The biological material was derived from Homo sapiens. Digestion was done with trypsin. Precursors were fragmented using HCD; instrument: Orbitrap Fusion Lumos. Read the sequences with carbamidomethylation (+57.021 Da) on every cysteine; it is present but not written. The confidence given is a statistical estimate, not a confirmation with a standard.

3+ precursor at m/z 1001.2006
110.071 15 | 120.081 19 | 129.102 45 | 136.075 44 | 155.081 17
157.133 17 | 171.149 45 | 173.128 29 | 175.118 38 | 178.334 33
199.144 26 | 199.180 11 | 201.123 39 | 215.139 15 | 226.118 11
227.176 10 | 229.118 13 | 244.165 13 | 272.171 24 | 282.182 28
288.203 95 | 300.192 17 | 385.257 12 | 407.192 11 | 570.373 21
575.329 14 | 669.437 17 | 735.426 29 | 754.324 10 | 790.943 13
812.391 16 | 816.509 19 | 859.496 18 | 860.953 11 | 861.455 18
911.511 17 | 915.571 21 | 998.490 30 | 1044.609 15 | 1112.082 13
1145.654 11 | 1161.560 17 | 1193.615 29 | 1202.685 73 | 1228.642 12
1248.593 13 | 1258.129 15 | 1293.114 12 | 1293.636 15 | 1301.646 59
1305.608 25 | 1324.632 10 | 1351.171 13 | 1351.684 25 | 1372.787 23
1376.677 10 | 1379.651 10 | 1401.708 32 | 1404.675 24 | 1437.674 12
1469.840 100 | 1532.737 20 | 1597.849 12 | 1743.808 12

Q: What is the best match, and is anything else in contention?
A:
* KYGGPPPDSVYSGVQPGIGTEVFVGKIPR (0.99)

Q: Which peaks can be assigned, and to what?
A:
  175.12 y1 +R
  272.17 y2 +P
  385.26 y3 +I
  570.37 y5 +GK
  669.44 y6 +V
  816.51 y7 +F
  915.57 y8 +V
  1044.61 y9 +E
  1145.65 y10 +T
  1202.69 y11 +G
  1372.79 y13 +GI
  1469.84 y14 +P
  735.43 y14^2
  812.39 b8
  998.49 b10 +SV
  1161.56 b11 +Y
  1248.59 b12 +S
  1305.61 b13 +G
  1404.68 b14 +V
  1532.74 b15 +Q
  790.94 y15-NH3^2
  1376.68 a14
  155.08 int(GP)
  201.12 int(EV-CO)
  226.12 int(QP)
  229.12 int(EV)
  407.19 int(PPPD)
  120.08 imm(F)
  136.08 imm(Y)

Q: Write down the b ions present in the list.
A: b8, b10, b11, b12, b13, b14 and b15.

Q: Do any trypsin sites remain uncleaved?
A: The count is 2, after K1 and K26.

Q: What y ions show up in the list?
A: y1, y2, y3, y5, y6, y7, y8, y9, y10, y11, y13 and y14.

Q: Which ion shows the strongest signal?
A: Assignment for m/z 1469.840: y14, i.e. the last 14 residues (PGIGTEVFVGKIPR), charge 1+.